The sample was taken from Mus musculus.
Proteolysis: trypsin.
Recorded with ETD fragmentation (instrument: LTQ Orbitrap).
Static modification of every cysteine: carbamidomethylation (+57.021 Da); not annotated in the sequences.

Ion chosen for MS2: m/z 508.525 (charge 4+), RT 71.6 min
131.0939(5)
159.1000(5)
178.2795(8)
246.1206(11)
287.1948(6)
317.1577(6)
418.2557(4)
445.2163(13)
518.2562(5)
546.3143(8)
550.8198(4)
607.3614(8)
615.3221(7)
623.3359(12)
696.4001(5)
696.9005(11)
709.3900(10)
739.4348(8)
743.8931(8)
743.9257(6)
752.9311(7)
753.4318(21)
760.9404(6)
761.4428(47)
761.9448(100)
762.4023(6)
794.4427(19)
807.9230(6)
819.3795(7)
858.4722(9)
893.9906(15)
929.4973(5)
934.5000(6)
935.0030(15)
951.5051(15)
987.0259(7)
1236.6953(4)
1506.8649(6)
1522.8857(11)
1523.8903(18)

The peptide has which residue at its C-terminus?
That is lysine (K).

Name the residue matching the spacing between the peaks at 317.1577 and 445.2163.
For a gap of 128.0586, the match is glutamine (Q), with residue mass 128.0586.

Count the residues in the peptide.
The peptide has 18 residues.

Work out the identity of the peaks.
518.2562: y5; 131.0939: z1; 246.1206: z2; 317.1577: z3; 445.2163: z4; 615.3221: z6; 819.3795: z8; 743.8931: z14++; 807.9230: z15++; 934.5000: z17++; 623.3359: z17+++; 418.2557: c3; 546.3143: c4; 550.8198: c9++; 607.3614: c10++; 709.3900: c12++; 794.4427: c14++; 858.4722: c15++; 893.9906: c16++; 951.5051: c17++

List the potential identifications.
  FRPQTISRPLM[Oxidation]GLGQADK (confidence 99%)

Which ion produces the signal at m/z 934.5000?
At m/z 934.5000 the ion is z17++, which denotes the last 17 residues (RPQTISRPLMGLGQADK), charge 2+.

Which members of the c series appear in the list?
c3, c4, c9, c10, c12, c14, c15, c16 and c17.